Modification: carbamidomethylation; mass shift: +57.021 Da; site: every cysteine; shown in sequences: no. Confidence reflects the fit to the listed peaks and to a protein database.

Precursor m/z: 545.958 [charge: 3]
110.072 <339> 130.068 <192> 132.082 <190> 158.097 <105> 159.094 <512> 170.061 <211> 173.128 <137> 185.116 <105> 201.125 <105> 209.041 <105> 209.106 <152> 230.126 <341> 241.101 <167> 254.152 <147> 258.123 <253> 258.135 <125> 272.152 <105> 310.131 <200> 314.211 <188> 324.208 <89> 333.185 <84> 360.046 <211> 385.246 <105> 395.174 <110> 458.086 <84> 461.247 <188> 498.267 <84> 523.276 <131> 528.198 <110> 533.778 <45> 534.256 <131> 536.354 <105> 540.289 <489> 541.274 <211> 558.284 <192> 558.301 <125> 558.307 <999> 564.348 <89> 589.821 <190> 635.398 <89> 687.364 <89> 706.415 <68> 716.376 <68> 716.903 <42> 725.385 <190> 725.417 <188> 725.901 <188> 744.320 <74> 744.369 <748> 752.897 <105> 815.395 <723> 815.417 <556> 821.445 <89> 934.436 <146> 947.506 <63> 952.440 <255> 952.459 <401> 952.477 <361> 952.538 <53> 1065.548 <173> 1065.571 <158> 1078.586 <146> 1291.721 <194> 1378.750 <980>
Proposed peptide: WASLLIHAGEPGAGTR [99%]
Modifications: none; Elemental formula: C73H114N22O21; Calculated monoisotopic mass: 1634.8529 Da; Measured neutral mass: 1634.852 Da; Order not fixed by the main ion series: G9-E10, G12-A13, G14-R16
Fragment ions: 1378.750 [y14] | 744.369 [y8] | 815.395 [y9] | 159.094 [immonium W] | 540.289 [prec-NH3^3] | 952.459 [y10] | 230.126 [a2] | 110.072 [immonium H] | 258.123 [b2] | 541.274 [y6-NH3] | 1291.721 [y13] | 589.821 [y12^2] | 725.385 [y15^2] | 314.211 [int SLL] | 461.247 [y5] | 1065.548 [y11] | 934.436 [y10-H2O] | 1078.586 [b10] | 173.128 [int SL-CO] | 558.301 [y6] | 385.246 [int ASLL] | 201.125 [int SL] | 333.185 [y3] | 716.376 [y15-H2O^2]

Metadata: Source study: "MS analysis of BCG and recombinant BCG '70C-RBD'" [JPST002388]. Sauton medium cultures; culture filtrate and cell lysate separated by SDS-PAGE; 40 and 60 kDa bands excised, reduced, alkylated, in-gel trypsin digestion; nanoLC on TripleTOF 5600+ in data-dependent mode. The protein sample was treated with trypsin for digestion. Acquired on TripleTOF 5600.